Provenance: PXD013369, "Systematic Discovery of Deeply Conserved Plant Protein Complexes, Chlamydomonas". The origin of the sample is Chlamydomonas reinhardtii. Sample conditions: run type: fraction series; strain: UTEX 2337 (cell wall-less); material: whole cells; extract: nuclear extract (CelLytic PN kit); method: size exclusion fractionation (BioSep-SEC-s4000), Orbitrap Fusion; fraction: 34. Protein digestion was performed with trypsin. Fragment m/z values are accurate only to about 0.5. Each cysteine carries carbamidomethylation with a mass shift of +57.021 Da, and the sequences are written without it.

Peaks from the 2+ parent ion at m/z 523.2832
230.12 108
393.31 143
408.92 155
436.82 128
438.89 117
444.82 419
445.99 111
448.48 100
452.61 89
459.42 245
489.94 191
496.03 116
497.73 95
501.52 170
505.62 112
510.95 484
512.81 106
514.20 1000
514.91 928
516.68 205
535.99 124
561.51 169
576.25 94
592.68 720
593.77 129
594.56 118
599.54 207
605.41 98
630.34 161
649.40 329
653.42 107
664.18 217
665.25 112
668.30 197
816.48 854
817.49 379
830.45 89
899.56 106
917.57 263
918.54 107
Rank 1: KTPNPDFVK
Certainty: fairly confident
Modified residues: none; Molecular formula: C48H76N12O14; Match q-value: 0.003; Source protein: Uncharacterized protein (CHLRE_13g573250v5, A8HSU1); Position in protein: 119-127; Species: Chlamydomonas reinhardtii; Measured neutral mass: 1044.552 Da; Residues whose order the peaks leave open: P3-N4, P5-D6, F7-V8
Ion assignments:
393.31: y3
605.41: y5
816.48: y7
408.92: y7++
917.57: y8
459.42: y8++
230.12: b2
653.42: b6
899.56: b8
514.20: p-H2O++
817.49: y7 M+1
918.54: y8 M+1